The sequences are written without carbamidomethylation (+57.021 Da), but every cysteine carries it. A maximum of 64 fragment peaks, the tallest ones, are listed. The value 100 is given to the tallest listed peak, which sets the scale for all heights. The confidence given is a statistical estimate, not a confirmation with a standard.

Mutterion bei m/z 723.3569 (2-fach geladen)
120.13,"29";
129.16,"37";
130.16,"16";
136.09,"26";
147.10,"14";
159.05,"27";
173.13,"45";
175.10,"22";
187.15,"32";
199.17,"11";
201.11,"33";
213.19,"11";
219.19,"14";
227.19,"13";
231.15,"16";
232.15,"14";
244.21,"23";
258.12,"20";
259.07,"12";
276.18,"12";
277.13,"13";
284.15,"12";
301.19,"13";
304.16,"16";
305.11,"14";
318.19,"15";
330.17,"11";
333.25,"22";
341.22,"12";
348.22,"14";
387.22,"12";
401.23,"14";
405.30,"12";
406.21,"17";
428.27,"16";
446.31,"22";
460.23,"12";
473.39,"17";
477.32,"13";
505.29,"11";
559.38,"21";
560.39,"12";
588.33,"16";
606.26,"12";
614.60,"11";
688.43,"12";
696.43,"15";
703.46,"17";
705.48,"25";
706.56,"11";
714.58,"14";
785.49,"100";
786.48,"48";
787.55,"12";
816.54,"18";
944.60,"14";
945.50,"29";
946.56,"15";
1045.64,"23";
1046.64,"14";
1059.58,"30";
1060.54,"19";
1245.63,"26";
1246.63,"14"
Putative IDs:
#1 SLGENCPELLTGR (99%)
Modified residues: only the fixed ones; Molecular formula: C59H100N18O22S; Calculated mass: 1444.6980 Da; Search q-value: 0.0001; Protein match: FZ domain-containing protein (A0A913XTB6); Position in protein: 330-342
Fragment assignments: 175.10 is y1, 232.15 is y2, 333.25 is y3, 446.31 is y4, 559.38 is y5, 688.43 is y6, 785.49 is y7, 945.50 is y8, 1059.58 is y9, 1245.63 is y11, 201.11 is b2, 258.12 is b3, 387.22 is b4, 428.27 is y4-H2O, 173.13 is a2, 473.39 is y8(2+) or a5, 714.58 is prec-H2O(2+), 786.48 is y7 isotope, 946.56 is y8 isotope, 1060.54 is y9 isotope, 1246.63 is y11 isotope

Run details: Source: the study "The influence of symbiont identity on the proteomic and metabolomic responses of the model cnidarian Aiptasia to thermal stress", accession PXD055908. Species: Exaiptasia diaphana. Conditions of this sample: material: host tissue fraction (symbionts removed). Proteolysis: trypsin. Fragmentation by HCD; spectra measured on Orbitrap Fusion Lumos. Low-resolution MS/MS; allow 0.5 m/z on fragment masses.